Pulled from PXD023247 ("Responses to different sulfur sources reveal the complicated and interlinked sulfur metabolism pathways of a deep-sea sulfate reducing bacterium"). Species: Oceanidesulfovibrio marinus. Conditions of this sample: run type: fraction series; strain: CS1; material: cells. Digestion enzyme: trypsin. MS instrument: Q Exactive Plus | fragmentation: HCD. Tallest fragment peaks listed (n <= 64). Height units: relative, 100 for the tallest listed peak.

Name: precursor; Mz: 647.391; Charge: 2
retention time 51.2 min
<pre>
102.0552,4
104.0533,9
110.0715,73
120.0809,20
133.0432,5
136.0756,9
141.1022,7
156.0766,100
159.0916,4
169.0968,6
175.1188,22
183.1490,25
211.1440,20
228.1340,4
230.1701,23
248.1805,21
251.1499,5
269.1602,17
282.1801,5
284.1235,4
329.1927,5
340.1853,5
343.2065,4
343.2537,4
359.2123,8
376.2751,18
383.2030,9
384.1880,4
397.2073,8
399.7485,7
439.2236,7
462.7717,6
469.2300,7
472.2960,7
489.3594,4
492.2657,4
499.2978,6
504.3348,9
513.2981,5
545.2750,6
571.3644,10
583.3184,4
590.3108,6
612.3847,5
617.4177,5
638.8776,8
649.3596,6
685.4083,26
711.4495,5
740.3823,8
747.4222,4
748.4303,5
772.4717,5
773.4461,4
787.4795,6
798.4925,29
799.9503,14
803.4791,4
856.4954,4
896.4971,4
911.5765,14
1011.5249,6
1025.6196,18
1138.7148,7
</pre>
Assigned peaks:
m/z 102.0552: E immonium
m/z 110.0715: H immonium
m/z 156.0766: y1
m/z 228.1340: int. NL
m/z 230.1701: intact tag
m/z 251.1499: y2-H2O
m/z 269.1602: y2
m/z 359.2123: b1
m/z 383.2030: y3
m/z 472.2960: b2
m/z 571.3644: b3
m/z 638.8776: precursor-NH3(2+)
m/z 685.4083: b4
m/z 798.4925: b5
m/z 911.5765: b6
m/z 1025.6196: b7
Top candidate: [+229.1629]-EIVNLLNLH
Certainty: 99%
Close rivals: none
Modified residues: a TMT 6/10/11-plex tag on the N-terminus | Protein match: Acetylglutamate kinase (argB, A0A6P1ZMI7) | Location: 110-118 | Species: Oceanidesulfovibrio marinus | Order not shown by the fragments: none